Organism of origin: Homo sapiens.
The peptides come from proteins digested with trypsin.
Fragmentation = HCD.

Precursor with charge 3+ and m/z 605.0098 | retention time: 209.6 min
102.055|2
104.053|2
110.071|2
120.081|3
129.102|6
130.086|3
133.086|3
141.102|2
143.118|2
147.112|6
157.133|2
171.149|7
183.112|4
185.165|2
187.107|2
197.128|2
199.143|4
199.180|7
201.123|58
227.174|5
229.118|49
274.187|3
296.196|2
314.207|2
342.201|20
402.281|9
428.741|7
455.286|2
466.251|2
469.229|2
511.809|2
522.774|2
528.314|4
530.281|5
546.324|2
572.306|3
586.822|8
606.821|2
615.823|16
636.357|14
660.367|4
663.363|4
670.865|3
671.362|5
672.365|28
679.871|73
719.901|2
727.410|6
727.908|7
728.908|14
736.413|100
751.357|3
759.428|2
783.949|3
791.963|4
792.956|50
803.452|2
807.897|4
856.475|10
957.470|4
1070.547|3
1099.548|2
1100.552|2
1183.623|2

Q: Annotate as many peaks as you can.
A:
147.112: y1 +K
402.281: y3 +VR
660.367: y5 +EE
466.251: y7++ +RD
530.281: y8++ +Q
586.822: y9++ +L
636.357: y10++ +V
679.871: y11++ +S
736.413: y12++ +L
792.956: y13++ +I
229.118: b2 +DL
342.201: b3 +I
455.286: b4 +L
129.102: y1-H2O
130.086: y1-NH3
670.865: y11-H2O++
671.362: y11-NH3++
727.410: y12-H2O++
783.949: y13-H2O++
201.123: a2
314.207: a3
187.107: int(SV)
199.180: int(LI-CO)
227.174: int(LI)
102.055: immonium E
727.908: y12-H2O++ isotope

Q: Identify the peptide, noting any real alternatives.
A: DLILSVLQRDEEVRK 99%

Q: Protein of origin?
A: Synaptotagmin-like protein 4 (SYTL4, Q96C24), residues 16 to 30.